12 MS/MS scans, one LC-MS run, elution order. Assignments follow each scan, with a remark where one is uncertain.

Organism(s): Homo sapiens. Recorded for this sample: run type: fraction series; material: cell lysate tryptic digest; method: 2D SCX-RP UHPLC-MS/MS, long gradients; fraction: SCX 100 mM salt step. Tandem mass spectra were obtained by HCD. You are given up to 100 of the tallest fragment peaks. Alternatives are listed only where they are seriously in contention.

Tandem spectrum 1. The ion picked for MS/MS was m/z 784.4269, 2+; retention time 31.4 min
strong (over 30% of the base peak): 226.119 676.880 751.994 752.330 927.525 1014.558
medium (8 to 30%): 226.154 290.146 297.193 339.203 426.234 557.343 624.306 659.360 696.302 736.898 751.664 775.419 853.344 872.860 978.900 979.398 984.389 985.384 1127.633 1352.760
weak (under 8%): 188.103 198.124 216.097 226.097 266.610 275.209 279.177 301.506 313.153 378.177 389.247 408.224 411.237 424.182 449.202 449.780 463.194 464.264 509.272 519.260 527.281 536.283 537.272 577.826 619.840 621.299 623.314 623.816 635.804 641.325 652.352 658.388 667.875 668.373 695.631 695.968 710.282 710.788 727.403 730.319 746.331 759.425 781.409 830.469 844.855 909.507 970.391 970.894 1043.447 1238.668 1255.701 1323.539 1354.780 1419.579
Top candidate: NTPQLSPATTPANKK (confidence 0.99)
Modifications: none | Mass error: +1.7 ppm | Protein: GTPase-activating protein and VPS9 domain-containing protein 1 (GAPVD1, Q14C86)
What each peak is: [(676.880, "y13^2+"), (927.525, "y9"), (1014.558, "y10"), (226.119, "internal PQ"), (1127.633, "y11"), (1352.760, "y13"), (557.343, "y5"), (339.203, "internal PQL"), (426.234, "internal PQLS"), (775.419, "precursor-18^2+"), (624.306, "b6-17"), (658.388, "y6"), (623.314, "b6-18"), (668.373, "y13-17^2+"), (188.103, "a2"), (216.097, "b2"), (667.875, "y13-18^2+"), (1238.668, "y12-17"), (537.272, "b5-17"), (830.469, "y8"), (909.507, "y9-18"), (619.840, "y12-17^2+"), (424.182, "b4-17"), (727.403, "y14^2+"), (759.425, "y7"), (536.283, "b5-18"), (411.237, "internal PANK"), (641.325, "b6"), (1255.701, "y12"), (198.124, "internal PQ-28"), (464.264, "y9^2+"), (275.209, "y2"), (389.247, "y3"), (313.153, "b3")]

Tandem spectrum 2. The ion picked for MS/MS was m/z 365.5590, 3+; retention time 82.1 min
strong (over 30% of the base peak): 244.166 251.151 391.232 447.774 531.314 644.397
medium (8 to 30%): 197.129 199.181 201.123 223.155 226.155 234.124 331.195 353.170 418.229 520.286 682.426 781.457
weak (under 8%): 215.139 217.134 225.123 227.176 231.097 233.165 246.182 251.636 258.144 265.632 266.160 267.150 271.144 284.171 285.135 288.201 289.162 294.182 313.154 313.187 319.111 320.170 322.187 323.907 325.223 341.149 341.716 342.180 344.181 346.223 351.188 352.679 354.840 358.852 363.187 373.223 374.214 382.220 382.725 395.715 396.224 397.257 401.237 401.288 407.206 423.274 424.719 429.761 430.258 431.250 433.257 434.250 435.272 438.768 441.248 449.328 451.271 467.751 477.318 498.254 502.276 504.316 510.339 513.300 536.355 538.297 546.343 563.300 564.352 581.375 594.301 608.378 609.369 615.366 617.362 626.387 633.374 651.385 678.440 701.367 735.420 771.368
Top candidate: SLLHLLSSPK (confidence 0.99)
Modifications: none | Mass error: +5.1 ppm | Protein: Importin subunit alpha-5 (KPNA1, P52294)
What each peak is: [(644.397, "y6"), (251.151, "internal LH"), (391.232, "y7^2+"), (244.166, "y2"), (447.774, "y8^2+"), (531.314, "y5"), (418.229, "y4"), (223.155, "internal LH-28"), (201.123, "b2"), (226.155, "y2-18"), (781.457, "y7"), (331.195, "y3"), (199.181, "internal LL-28"), (477.318, "internal LLHL"), (504.316, "y9^2+"), (626.387, "y6-18"), (227.176, "internal LL"), (217.134, "b4-18^2+"), (564.352, "b5"), (513.300, "y5-18"), (313.187, "y3-18"), (433.257, "b4-18"), (438.768, "y8-18^2+"), (266.160, "y5^2+"), (401.237, "internal LLSS"), (536.355, "a5"), (546.343, "b5-18")]

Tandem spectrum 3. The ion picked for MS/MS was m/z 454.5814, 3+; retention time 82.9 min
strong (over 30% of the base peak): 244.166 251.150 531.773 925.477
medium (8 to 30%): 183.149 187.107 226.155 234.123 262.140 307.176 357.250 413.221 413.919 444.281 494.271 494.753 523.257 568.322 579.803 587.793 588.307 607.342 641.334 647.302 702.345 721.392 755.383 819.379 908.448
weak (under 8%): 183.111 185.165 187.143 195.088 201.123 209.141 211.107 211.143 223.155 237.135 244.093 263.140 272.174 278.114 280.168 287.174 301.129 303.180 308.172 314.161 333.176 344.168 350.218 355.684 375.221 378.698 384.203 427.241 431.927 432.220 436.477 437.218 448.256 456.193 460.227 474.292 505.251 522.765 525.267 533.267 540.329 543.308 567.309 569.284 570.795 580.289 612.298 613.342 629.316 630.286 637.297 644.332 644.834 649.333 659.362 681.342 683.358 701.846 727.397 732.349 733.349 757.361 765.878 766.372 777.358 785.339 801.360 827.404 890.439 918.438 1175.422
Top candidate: SVIHGFNYSLPK (confidence 0.99)
Modifications: none | Mass error: +6.2 ppm | Protein: E3 ubiquitin-protein ligase listerin (LTN1, O94822)
What each peak is: [(244.166, "y2"), (251.150, "internal IH"), (925.477, "y8"), (531.773, "y9^2+"), (444.281, "y4"), (755.383, "b7"), (226.155, "y2-18"), (588.307, "y10^2+"), (523.257, "y9-17^2+"), (908.448, "y8-17"), (187.107, "b2"), (357.250, "y3"), (607.342, "y5"), (183.149, "internal LP-28"), (494.271, "b5"), (579.803, "y10-17^2+"), (721.392, "y6"), (641.334, "b6"), (223.155, "internal IH-28"), (201.123, "internal SL"), (308.172, "internal IHG"), (195.088, "internal HG"), (211.143, "internal LP"), (613.342, "a6"), (522.765, "y9-18^2+"), (918.438, "b8"), (278.114, "internal NY"), (183.111, "internal SL-18"), (350.218, "internal VIH")]

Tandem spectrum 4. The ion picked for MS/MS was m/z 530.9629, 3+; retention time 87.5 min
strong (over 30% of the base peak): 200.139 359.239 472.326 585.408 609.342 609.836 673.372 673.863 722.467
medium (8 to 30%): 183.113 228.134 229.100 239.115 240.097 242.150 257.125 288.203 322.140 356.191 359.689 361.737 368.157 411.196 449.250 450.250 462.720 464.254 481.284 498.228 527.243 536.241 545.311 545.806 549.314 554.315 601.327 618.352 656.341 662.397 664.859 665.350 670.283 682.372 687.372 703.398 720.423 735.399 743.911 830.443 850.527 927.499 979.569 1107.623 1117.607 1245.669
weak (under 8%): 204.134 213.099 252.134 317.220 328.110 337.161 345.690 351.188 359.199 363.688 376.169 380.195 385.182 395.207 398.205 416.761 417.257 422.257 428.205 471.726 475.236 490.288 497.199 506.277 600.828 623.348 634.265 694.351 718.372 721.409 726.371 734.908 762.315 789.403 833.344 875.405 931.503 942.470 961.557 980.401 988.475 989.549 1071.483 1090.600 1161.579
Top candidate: NLQQQEQHLLALR (confidence 0.99)
Modifications: none | Mass error: +1.9 ppm | Protein: Calcium homeostasis endoplasmic reticulum protein (CHERP, Q8IWX8)
What each peak is: [(673.863, "y11-17^2+"), (200.139, "a2"), (673.372, "y11-18^2+"), (609.836, "y10-17^2+"), (585.408, "y5"), (472.326, "y4"), (609.342, "y10-18^2+"), (722.467, "y6"), (359.239, "y3"), (545.806, "y9-17^2+"), (979.569, "y8"), (1107.623, "y9"), (850.527, "y7"), (228.134, "b2"), (545.311, "y9-18^2+"), (288.203, "y2"), (554.315, "y9^2+"), (361.737, "y6^2+"), (618.352, "y10^2+"), (356.191, "b3"), (257.125, "internal QQ"), (682.372, "y11^2+"), (481.284, "y8-18^2+"), (242.150, "internal LQ"), (490.288, "y8^2+"), (417.257, "y7-17^2+"), (961.557, "y8-18"), (1090.600, "y9-17"), (385.182, "internal QQQ")]

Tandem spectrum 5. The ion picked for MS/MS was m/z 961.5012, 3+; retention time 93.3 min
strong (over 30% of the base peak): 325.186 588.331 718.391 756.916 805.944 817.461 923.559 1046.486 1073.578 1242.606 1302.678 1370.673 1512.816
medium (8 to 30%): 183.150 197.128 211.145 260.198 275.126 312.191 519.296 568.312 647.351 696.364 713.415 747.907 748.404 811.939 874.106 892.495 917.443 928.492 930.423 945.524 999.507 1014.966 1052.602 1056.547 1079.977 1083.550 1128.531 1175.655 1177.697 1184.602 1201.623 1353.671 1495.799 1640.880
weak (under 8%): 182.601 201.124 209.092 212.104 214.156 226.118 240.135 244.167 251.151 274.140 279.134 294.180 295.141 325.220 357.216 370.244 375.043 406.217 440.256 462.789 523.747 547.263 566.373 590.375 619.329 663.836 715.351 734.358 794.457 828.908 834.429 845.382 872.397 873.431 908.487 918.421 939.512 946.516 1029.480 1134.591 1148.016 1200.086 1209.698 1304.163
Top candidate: KNPSTNFQEPVQPLTQQQVAQMQLK (confidence 0.99)
Modifications: none | Mass error: +2.1 ppm | Protein: Spermidine synthase (SRM, P19623)
What each peak is: [(1512.816, "y13"), (1370.673, "b12"), (1046.486, "b9"), (756.916, "y13^2+"), (1242.606, "b11"), (718.391, "y6"), (325.186, "internal PVQ"), (1302.678, "y11"), (817.461, "y7"), (1073.578, "y9"), (748.404, "y13-17^2+"), (1201.623, "y10"), (945.524, "y8"), (519.296, "y4"), (647.351, "y5"), (1495.799, "y13-17"), (183.150, "internal PL-28"), (1056.547, "y9-17"), (747.907, "y13-18^2+"), (928.492, "y8-17"), (197.128, "internal PV"), (260.198, "y2"), (917.443, "b8"), (1184.602, "y10-17"), (811.939, "y14-18^2+"), (312.191, "internal PLT"), (211.145, "internal PL"), (568.312, "internal PLTQQ"), (1640.880, "y14"), (696.364, "internal PLTQQQ"), (1029.480, "b9-17"), (523.747, "b9^2+"), (734.358, "b13^2+"), (226.118, "b2-17"), (370.244, "y3-18"), (212.104, "internal NP"), (294.180, "internal PLT-18")]

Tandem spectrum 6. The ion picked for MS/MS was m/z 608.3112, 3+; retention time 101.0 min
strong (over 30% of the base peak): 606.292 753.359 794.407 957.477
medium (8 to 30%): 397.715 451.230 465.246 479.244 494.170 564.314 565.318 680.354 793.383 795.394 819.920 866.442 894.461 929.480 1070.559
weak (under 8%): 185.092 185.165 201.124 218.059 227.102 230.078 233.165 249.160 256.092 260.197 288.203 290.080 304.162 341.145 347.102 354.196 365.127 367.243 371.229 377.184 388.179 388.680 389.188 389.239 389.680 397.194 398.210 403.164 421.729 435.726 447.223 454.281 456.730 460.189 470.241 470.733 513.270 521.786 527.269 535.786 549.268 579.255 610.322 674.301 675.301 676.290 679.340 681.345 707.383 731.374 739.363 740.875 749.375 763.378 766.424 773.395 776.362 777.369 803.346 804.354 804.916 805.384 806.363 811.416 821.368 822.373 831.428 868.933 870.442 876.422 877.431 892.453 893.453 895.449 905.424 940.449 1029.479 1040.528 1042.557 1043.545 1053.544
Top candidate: SPLRPQN(deam)YLFGC(cam)ELK (confidence 0.55); SPLRPQ(deam)NYLFGC(cam)ELK (confidence 0.45)
Localization is not certain.
Protein: Nucleophosmin (NPM1, P06748)
What each peak is for the leading candidate: [(753.359, "y6"), (794.407, "b7"), (957.477, "b8"), (606.292, "y5"), (479.244, "b8^2+"), (866.442, "y7"), (929.480, "a8"), (1070.559, "b9"), (819.920, "y13^2+"), (397.715, "b7^2+"), (494.170, "internal FGC(cam)E"), (260.197, "y2"), (347.102, "internal GC(cam)E"), (454.281, "b4"), (535.786, "b9^2+"), (549.268, "y4"), (377.184, "y6^2+"), (403.164, "internal C(cam)EL"), (527.269, "b9-17^2+"), (707.383, "internal PLRPQN(deam)"), (365.127, "internal FGC(cam)"), (1053.544, "b9-17"), (763.378, "y12^2+"), (185.092, "b2"), (389.239, "y3"), (766.424, "a7"), (341.145, "internal PQN(deam)"), (367.243, "internal PLR"), (290.080, "internal C(cam)E"), (460.189, "internal GC(cam)EL"), (371.229, "y3-18"), (218.059, "internal GC(cam)"), (470.241, "b8-18^2+"), (940.449, "b8-17"), (470.733, "b8-17^2+")]

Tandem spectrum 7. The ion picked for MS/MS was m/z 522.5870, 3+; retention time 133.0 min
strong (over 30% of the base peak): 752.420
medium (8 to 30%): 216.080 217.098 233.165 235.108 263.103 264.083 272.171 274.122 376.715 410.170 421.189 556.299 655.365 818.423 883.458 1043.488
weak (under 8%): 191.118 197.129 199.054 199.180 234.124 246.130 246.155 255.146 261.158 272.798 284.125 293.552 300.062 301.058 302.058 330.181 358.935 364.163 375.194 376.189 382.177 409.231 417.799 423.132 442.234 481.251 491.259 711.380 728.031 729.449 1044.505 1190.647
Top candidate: FDFLC(cam)MPVFHPR (confidence 0.99)
Modifications: carbamidomethylation on C5 | Mass error: +4.6 ppm | Protein: Protein arginine N-methyltransferase 5 (PRMT5, O14744)
What each peak is: [(752.420, "y6"), (556.299, "y4"), (263.103, "b2"), (235.108, "a2"), (883.458, "y7"), (376.715, "y6^2+"), (1043.488, "y8"), (272.171, "y2"), (233.165, "internal FL-28"), (274.122, "internal LC(cam)"), (655.365, "y5"), (410.170, "b3"), (421.189, "internal FLC(cam)"), (409.231, "y3"), (442.234, "y7^2+"), (197.129, "internal PV"), (376.189, "internal DFL"), (255.146, "y2-17"), (261.158, "internal FL"), (382.177, "a3")]

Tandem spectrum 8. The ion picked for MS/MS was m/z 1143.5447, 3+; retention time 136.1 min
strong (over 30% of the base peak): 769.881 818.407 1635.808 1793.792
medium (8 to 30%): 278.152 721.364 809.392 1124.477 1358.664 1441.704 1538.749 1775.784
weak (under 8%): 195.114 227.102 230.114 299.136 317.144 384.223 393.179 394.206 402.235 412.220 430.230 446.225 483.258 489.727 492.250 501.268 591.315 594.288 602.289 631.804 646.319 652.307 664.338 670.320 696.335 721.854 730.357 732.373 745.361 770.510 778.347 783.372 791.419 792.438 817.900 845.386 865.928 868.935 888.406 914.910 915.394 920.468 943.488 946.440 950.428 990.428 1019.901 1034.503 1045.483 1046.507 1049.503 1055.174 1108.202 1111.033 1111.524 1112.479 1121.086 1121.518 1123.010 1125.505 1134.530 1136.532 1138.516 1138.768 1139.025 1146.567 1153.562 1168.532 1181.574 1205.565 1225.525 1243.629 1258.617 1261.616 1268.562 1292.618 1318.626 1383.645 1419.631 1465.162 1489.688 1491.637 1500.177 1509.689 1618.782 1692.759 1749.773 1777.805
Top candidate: TGASLAYYC(cam)HPPTSWTPPPYFNESIVVDMK (confidence 0.99)
Modifications: carbamidomethylation on C9 | Mass error: +6.7 ppm | Protein: Guanine nucleotide-binding protein-like 3 (GNL3, Q9BVP2)
What each peak is: [(818.407, "y14^2+"), (769.881, "y13^2+"), (1635.808, "y14"), (1793.792, "b16"), (1538.749, "y13"), (1775.784, "b16-18"), (278.152, "y2"), (1441.704, "y12"), (809.392, "b8-18"), (1124.477, "b10"), (721.364, "y12^2+"), (591.315, "y5"), (1034.503, "y9"), (412.220, "b5-18"), (1500.177, "y25^2+"), (1692.759, "b15"), (1509.689, "b27-18^2+"), (1181.574, "y10"), (868.935, "y15^2+"), (1618.782, "y14-17"), (393.179, "y3"), (1292.618, "y22-18^2+"), (483.258, "b6-18"), (888.406, "b16-18^2+"), (670.320, "internal PPTSWT"), (1419.631, "b13"), (791.419, "y7"), (492.250, "y4"), (299.136, "b4-18"), (920.468, "y8"), (230.114, "b3"), (430.230, "b5"), (646.319, "b7-18"), (317.144, "b4"), (195.114, "internal PP"), (402.235, "a5"), (501.268, "b6"), (664.338, "b7")]

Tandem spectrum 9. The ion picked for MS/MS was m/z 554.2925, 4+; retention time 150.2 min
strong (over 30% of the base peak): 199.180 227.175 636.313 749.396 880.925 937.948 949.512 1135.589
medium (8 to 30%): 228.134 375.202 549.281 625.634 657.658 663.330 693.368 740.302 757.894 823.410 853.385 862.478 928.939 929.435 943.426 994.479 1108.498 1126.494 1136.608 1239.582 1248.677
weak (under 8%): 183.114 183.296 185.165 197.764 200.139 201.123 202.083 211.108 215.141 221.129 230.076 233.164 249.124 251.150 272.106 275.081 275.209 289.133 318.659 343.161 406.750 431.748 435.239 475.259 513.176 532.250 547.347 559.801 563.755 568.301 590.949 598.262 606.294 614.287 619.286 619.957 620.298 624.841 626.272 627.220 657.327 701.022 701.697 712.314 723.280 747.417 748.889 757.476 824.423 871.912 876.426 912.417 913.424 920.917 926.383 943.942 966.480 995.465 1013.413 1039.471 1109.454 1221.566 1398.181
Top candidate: ILLNDMEHLWSLLSNC(cam)KK (confidence 0.99)
Modifications: carbamidomethylation on C16 | Mass error: +3.3 ppm | Protein: Damage-control phosphatase ARMT1 (ARMT1, Q9H993)
What each peak is: [(199.180, "a2"), (937.948, "y15^2+"), (636.313, "y5"), (880.925, "y14^2+"), (749.396, "y6"), (227.175, "b2"), (949.512, "y8"), (1135.589, "y9"), (823.410, "y13^2+"), (663.330, "y16^3+"), (549.281, "y4"), (693.368, "y11^2+"), (625.634, "y15^3+"), (929.435, "y15-17^2+"), (862.478, "y7"), (994.479, "y16^2+"), (757.894, "y12^2+"), (228.134, "internal LN"), (375.202, "y6^2+"), (1248.677, "y10"), (928.939, "y15-18^2+"), (343.161, "internal LND"), (701.022, "y17^3+"), (183.114, "internal SL-18"), (289.133, "internal C(cam)K"), (871.912, "y14-18^2+"), (435.239, "y3"), (748.889, "y12-18^2+"), (318.659, "y5^2+"), (475.259, "y8^2+"), (624.841, "y10^2+"), (513.176, "internal DMEH"), (824.423, "b14-18^2+"), (568.301, "y9^2+"), (619.286, "y5-17"), (966.480, "b8"), (532.250, "y4-17"), (230.076, "internal ND"), (275.209, "y2"), (201.123, "internal SL"), (202.083, "internal SN"), (431.748, "y7^2+"), (251.150, "internal HL"), (275.081, "internal NC(cam)"), (200.139, "internal LN-28")]

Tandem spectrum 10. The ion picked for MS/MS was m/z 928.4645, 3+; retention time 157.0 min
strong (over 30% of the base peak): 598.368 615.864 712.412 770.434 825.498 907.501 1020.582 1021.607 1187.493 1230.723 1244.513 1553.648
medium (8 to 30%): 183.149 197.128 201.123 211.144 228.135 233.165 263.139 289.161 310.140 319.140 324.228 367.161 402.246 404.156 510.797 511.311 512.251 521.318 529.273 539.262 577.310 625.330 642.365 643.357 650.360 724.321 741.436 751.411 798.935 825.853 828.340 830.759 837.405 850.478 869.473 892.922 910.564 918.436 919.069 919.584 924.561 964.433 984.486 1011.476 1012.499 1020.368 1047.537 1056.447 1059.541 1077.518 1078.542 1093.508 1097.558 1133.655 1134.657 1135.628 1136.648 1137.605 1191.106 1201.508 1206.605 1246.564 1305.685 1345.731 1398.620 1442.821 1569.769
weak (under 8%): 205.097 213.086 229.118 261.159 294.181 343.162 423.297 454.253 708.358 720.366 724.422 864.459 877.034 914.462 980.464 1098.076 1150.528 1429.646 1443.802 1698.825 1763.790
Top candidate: (carb)-SSWWTHVEMGPPDPILGVTEAFKR (confidence 0.99)
Modifications: carbamylation on the N-terminus | Mass error: +6.4 ppm | Protein: Aspartate aminotransferase, mitochondrial (GOT2, P00505)
What each peak is: [(907.501, "y8"), (1020.582, "y9"), (1244.513, "b10"), (1230.723, "y11"), (615.864, "y11^2+"), (1553.648, "b13"), (1187.493, "b9"), (770.434, "y14^2+"), (1056.447, "b8"), (751.411, "y6"), (310.140, "internal PPD"), (1097.558, "y20^2+"), (367.161, "internal GPPD"), (850.478, "y7"), (324.228, "internal PIL"), (1134.657, "y10 13C"), (510.797, "y9^2+"), (828.340, "b6"), (1345.731, "y12"), (404.156, "b3"), (1133.655, "y10"), (521.318, "y4"), (650.360, "y5"), (798.935, "y15^2+"), (825.853, "b14^2+"), (261.159, "y4^2+"), (1763.790, "b15"), (454.253, "y8^2+"), (864.459, "y16^2+")]

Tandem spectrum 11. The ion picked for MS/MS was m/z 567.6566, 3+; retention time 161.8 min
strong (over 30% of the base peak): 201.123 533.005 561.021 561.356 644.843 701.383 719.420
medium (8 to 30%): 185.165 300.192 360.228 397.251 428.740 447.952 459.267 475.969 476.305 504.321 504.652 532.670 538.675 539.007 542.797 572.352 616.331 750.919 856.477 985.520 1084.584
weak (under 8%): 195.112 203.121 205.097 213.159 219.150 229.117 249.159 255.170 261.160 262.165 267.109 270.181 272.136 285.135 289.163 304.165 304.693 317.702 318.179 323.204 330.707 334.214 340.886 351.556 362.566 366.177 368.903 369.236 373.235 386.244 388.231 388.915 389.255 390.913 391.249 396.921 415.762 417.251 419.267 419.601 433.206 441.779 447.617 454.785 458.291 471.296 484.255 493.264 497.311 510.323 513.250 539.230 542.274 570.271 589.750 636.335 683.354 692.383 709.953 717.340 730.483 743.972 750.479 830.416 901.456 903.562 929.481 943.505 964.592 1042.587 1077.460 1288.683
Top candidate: SLVLGFVEHFLAVNR (confidence 0.99)
Modifications: none | Mass error: +4.1 ppm | Protein: Menin (MEN1, O00255)
What each peak is: [(644.843, "y11^2+"), (701.383, "y12^2+"), (201.123, "b2"), (719.420, "y6"), (750.919, "y13^2+"), (856.477, "y7"), (985.520, "y8"), (572.352, "y5"), (300.192, "b3"), (459.267, "y4"), (428.740, "y7^2+"), (616.331, "y10^2+"), (542.797, "y9^2+"), (185.165, "internal LV-28"), (1084.584, "y9"), (318.179, "internal LGF"), (1288.683, "y11"), (205.097, "internal GF"), (493.264, "y8^2+"), (304.165, "internal GFV"), (388.231, "y3"), (484.255, "y8-18^2+"), (213.159, "internal LV"), (289.163, "y2"), (636.335, "y11-17^2+"), (433.206, "internal GFVE"), (692.383, "y12-18^2+"), (272.136, "y2-17"), (270.181, "internal VLG"), (417.251, "internal VLGF"), (366.177, "internal VEH"), (267.109, "internal EH"), (285.135, "internal HF"), (229.117, "internal VE"), (261.160, "internal FL")]

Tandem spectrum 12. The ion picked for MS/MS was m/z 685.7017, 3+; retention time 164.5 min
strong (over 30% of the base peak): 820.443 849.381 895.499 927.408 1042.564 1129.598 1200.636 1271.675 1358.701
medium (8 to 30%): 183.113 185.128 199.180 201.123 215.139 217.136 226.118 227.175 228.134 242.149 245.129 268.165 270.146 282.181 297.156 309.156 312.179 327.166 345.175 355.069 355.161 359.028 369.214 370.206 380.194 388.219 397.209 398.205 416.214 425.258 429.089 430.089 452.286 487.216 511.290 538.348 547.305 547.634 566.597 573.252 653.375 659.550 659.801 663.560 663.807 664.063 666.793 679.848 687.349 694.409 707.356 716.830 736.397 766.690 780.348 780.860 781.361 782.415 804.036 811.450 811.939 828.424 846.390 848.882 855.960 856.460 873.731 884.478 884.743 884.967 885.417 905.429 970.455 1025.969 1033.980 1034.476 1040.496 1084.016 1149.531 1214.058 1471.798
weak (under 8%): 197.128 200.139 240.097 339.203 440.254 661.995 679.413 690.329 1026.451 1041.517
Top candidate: SSLGAPAISAASFLQ(deam)DLIHR (confidence 0.98)
Modifications: deamidation on Q15 | Mass error: +1.8 ppm | Protein: Metal cation symporter ZIP14 (SLC39A14, Q15043)
What each peak is: [(820.443, "y15^2+"), (1358.701, "y12"), (1129.598, "y9"), (1200.636, "y10"), (895.499, "y7"), (1271.675, "y11"), (1042.564, "y8"), (226.118, "internal GAP"), (782.415, "y6"), (679.848, "y12^2+"), (736.397, "y13^2+"), (312.179, "y2"), (270.146, "b3-18"), (282.181, "internal PAI"), (884.478, "y17^2+"), (398.205, "b5-18"), (856.460, "y16^2+ 13C"), (242.149, "internal LGA"), (653.375, "y5"), (416.214, "b5"), (369.214, "internal PAIS"), (327.166, "b4-18"), (511.290, "internal PAISAA"), (538.348, "y4"), (1471.798, "y13"), (811.450, "y15-18^2+"), (297.156, "internal GAPA"), (811.939, "y15-17^2+"), (855.960, "y16^2+"), (425.258, "y3"), (345.175, "b4"), (388.219, "a5"), (339.203, "internal LGAP")]